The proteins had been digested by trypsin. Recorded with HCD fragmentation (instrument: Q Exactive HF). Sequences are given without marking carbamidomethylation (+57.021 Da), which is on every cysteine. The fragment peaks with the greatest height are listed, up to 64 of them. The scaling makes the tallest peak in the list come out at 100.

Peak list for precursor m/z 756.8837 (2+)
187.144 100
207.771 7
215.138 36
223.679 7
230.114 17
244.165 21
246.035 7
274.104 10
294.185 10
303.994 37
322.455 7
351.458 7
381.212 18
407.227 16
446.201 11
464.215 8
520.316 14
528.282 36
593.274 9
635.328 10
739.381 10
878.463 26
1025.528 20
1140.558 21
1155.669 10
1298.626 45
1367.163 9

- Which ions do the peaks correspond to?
  y2 at 244.165; y3 at 407.227; y4 at 520.316; y8 at 878.463; y9 at 1025.528; y10 at 1140.558; y12 at 1298.626; b2 at 215.138; a2 at 187.144; internal SAD at 274.104

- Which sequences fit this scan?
  TISADFGSVDIYPK [99%]

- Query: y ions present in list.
  y2, y3, y4, y8, y9, y10 and y12.

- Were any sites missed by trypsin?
  None present.

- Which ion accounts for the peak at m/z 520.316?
  m/z 520.316 represents y4, namely the last 4 residues (IYPK), charge 1+.